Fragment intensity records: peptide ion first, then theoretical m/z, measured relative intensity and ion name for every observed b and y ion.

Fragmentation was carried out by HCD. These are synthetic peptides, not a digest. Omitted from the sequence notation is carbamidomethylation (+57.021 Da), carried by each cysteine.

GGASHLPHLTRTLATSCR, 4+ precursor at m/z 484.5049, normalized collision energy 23
583.977 ... 100 [y15³⁺]
589.819 ... 66 [y10²⁺]
607.656 ... 65 [y16³⁺]
706.875 ... 52 [y12²⁺]
706.891 ... 52 [b14²⁺]
554.967 ... 36 [y14³⁺]
533.277 ... 34 [y9²⁺]
471.586 ... 25 [y12³⁺]
471.597 ... 25 [b14³⁺]
379.191 ... 22 [b8²⁺]
509.280 ... 18 [y13³⁺]
658.349 ... 12 [y11²⁺]
115.050 ... 11 [b2]
186.087 ... 9 [b3]
439.235 ... 5 [y11³⁺]
435.733 ... 5 [b9²⁺]
763.417 ... 5 [y13²⁺]
505.279 ... 4 [b15³⁺]
626.664 ... 4 [y17³⁺]
594.266 ... 3 [y5]
273.119 ... 3 [b4]

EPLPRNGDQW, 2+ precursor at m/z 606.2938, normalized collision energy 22
205.097 ... 100 [y1]
872.401 ... 91 [y7]
436.704 ... 82 [y7²⁺]
333.156 ... 19 [y2]
493.246 ... 15 [y8²⁺]
1007.490 ... 14 [b9]
541.773 ... 11 [y9²⁺]
504.249 ... 9 [b9²⁺]
985.485 ... 8 [y8]
775.348 ... 8 [y6]
340.187 ... 7 [b3]
879.432 ... 7 [b8]
440.220 ... 5 [b8²⁺]
619.247 ... 5 [y5]
227.103 ... 4 [b2]
505.204 ... 4 [y4]
448.183 ... 2 [y3]

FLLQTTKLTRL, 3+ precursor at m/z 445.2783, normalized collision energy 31
537.338 ... 100 [y9²⁺]
832.525 ... 80 [y7]
593.880 ... 46 [y10²⁺]
480.795 ... 43 [y8²⁺]
731.477 ... 29 [y6]
502.335 ... 26 [y4]
960.584 ... 23 [y8]
630.430 ... 22 [y5]
261.160 ... 17 [b2]
416.766 ... 13 [y7²⁺]
389.251 ... 11 [y3]
132.102 ... 9 [y1]

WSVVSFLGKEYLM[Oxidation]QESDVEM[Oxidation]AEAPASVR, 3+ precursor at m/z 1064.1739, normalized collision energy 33
529.309 ... 100 [y5]
600.346 ... 60 [y6]
729.389 ... 44 [y7]
800.426 ... 41 [y8]
274.119 ... 32 [b2]
175.119 ... 31 [y1]
1076.504 ... 27 [y10]
947.461 ... 23 [y9]
373.187 ... 23 [b3]
1377.631 ... 16 [y13]
706.356 ... 13 [b6]
1296.662 ... 12 [b11]
1290.599 ... 12 [y12]
361.219 ... 12 [y3]
819.440 ... 8 [b7]
1175.573 ... 8 [y11]
472.255 ... 6 [b4]

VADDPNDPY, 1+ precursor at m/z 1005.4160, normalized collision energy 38
279.134 ... 100 [y2]
171.113 ... 31 [b2]
401.167 ... 20 [b4]
286.140 ... 17 [b3]
394.161 ... 14 [y3]
182.081 ... 5 [y1]
605.257 ... 5 [y5]
498.219 ... 3 [b5]
612.262 ... 2 [b6]
727.289 ... 2 [b7]
508.204 ... 1 [y4]

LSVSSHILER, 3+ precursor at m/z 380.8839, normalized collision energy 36
530.330 ... 100 [y4]
841.453 ... 74 [y7]
417.246 ... 72 [y3]
175.119 ... 67 [y1]
334.198 ... 51 [y5²⁺]
667.389 ... 33 [y5]
754.421 ... 27 [y6]
304.162 ... 16 [y2]
377.714 ... 13 [y6²⁺]
421.230 ... 13 [y7²⁺]
201.123 ... 10 [b2]
470.764 ... 1 [y8²⁺]
611.315 ... 1 [b6]

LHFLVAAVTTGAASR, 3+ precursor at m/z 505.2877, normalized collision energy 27
461.247 ... 100 [y5]
752.445 ... 80 [b7]
663.342 ... 76 [y7]
562.294 ... 67 [y6]
681.408 ... 29 [b6]
851.514 ... 27 [b8]
591.338 ... 26 [b12²⁺]
251.150 ... 23 [b2]
404.225 ... 21 [y4]
626.856 ... 16 [b13²⁺]
610.371 ... 14 [b5]
333.188 ... 14 [y3]
376.726 ... 13 [b7²⁺]
281.651 ... 12 [y6²⁺]
398.219 ... 11 [b3]
511.303 ... 11 [b4]
332.175 ... 9 [y7²⁺]
762.410 ... 9 [y8]
476.784 ... 8 [b9²⁺]
700.886 ... 8 [y14²⁺]
175.119 ... 5 [y1]
952.561 ... 3 [b9]
426.261 ... 3 [b8²⁺]
555.819 ... 3 [b11²⁺]
262.151 ... 2 [y2]

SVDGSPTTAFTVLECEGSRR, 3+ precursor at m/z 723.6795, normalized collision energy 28
991.965 ... 100 [y18²⁺]
862.425 ... 79 [y15²⁺]
934.452 ... 33 [y17²⁺]
187.108 ... 17 [b2]
905.941 ... 10 [y16²⁺]
813.899 ... 5 [y14²⁺]
302.135 ... 5 [b3]
763.375 ... 3 [y13²⁺]
677.333 ... 3 [y11²⁺]
175.119 ... 3 [y1]
764.347 ... 2 [y6]
712.851 ... 2 [y12²⁺]
475.274 ... 1 [y4]
359.156 ... 1 [b4]
446.188 ... 1 [b5]
603.798 ... 1 [y10²⁺]

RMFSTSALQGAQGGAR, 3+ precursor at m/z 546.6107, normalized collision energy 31
616.316 ... 100 [y7]
781.366 ... 84 [b7]
744.375 ... 44 [y8]
894.450 ... 27 [b8]
360.199 ... 25 [y4]
710.329 ... 18 [b6]
488.258 ... 17 [y5]
559.295 ... 16 [y6]
540.269 ... 9 [b10²⁺]
175.119 ... 7 [y1]
857.459 ... 6 [y9]
623.297 ... 5 [b5]
1022.509 ... 4 [b9]
303.178 ... 4 [y3]
372.691 ... 2 [y8²⁺]
522.249 ... 2 [b4]
668.327 ... 1 [b13²⁺]
391.187 ... 1 [b7²⁺]
435.217 ... 1 [b3]

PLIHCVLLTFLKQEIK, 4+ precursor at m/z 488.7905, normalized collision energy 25
616.884 ... 100 [y10²⁺]
581.339 ... 88 [y14³⁺]
619.034 ... 81 [y15³⁺]
260.197 ... 80 [y2]
497.958 ... 61 [y12³⁺]
311.163 ... 47 [b5²⁺]
746.434 ... 47 [y12²⁺]
360.697 ... 45 [b6²⁺]
560.342 ... 36 [y9²⁺]
666.419 ... 32 [y11²⁺]
417.239 ... 30 [b7²⁺]
231.147 ... 29 [b4²⁺]
147.113 ... 29 [y1]
645.393 ... 27 [y5]
543.645 ... 26 [y13³⁺]
461.287 ... 25 [b4]
211.144 ... 24 [b2]
524.305 ... 23 [b9²⁺]
517.298 ... 20 [y4]
503.800 ... 20 [y8²⁺]
473.781 ... 18 [b8²⁺]
833.470 ... 17 [b7]
564.988 ... 14 [b14³⁺]
621.318 ... 13 [b5]
453.276 ... 12 [y7²⁺]
846.979 ... 11 [b14²⁺]
720.386 ... 10 [b6]
758.477 ... 10 [y6]
323.200 ... 9 [y5²⁺]
324.228 ... 9 [b3]
782.458 ... 9 [b13²⁺]
814.963 ... 7 [y13²⁺]
905.545 ... 5 [y7]
1006.593 ... 5 [y8]

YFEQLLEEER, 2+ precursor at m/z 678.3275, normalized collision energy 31
1045.516 ... 100 [y8]
675.331 ... 76 [y5]
788.415 ... 59 [y6]
916.473 ... 48 [y7]
562.247 ... 41 [y4]
311.139 ... 41 [b2]
304.162 ... 20 [y2]
433.204 ... 19 [y3]
1192.584 ... 18 [y9]
440.182 ... 13 [b3]
175.119 ... 12 [y1]
568.240 ... 7 [b4]
681.324 ... 4 [b5]
458.740 ... 1 [y7²⁺]
596.796 ... 1 [y9²⁺]
338.169 ... 1 [y5²⁺]
394.711 ... 1 [y6²⁺]

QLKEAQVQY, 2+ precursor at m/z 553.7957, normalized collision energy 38
182.081 ... 100 [y1]
570.325 ... 60 [b5]
698.383 ... 58 [b6]
463.259 ... 30 [b8²⁺]
797.452 ... 20 [b7]
310.140 ... 19 [y2]
242.150 ... 18 [b2]
499.287 ... 14 [b4]
370.245 ... 10 [b3]
399.229 ... 7 [b7²⁺]
349.695 ... 7 [b6²⁺]
865.441 ... 5 [y7]
285.666 ... 5 [b5²⁺]
409.208 ... 2 [y3]